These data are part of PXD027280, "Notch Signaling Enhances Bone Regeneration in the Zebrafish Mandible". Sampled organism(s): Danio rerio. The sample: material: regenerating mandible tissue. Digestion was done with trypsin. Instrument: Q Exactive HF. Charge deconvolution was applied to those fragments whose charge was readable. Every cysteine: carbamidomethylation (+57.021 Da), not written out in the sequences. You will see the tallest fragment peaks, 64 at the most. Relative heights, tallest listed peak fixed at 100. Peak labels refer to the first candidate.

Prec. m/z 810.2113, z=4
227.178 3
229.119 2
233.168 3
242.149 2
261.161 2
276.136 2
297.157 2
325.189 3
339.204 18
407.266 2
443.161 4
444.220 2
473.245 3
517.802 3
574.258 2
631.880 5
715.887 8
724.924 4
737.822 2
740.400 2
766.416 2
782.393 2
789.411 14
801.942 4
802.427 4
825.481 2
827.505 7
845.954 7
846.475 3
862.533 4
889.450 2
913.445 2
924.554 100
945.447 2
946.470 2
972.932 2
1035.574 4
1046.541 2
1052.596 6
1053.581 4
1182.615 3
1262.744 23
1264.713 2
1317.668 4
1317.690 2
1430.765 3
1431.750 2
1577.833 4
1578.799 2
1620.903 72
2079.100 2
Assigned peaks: [(827.505, "y(7)+"), (924.554, "y(8)+"), (1052.596, "y(9)+"), (1262.744, "y(11)+"), (631.880, "y(11)++"), (1317.690, "b(13)+"), (1430.765, "b(14)+"), (715.887, "b(14)++"), (1577.833, "b(15)+"), (789.411, "b(15)++"), (845.954, "b(16)++"), (1035.574, "y(9)-NH3+"), (517.802, "y(9)-H2O++"), (227.178, "II internal"), (242.149, "QL internal"), (261.161, "LF internal"), (339.204, "PQL internal")]
Assignment: LAEDGTLAHPQLALFIIATPLQPPSILEIR (90%)
Modified residues: none | Elemental formula: C150H245N37O42 | Monoisotopic mass: 3236.8173 Da | Precursor mass error: -0.4 ppm | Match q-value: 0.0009 | Precursor neutral mass: 3236.816 Da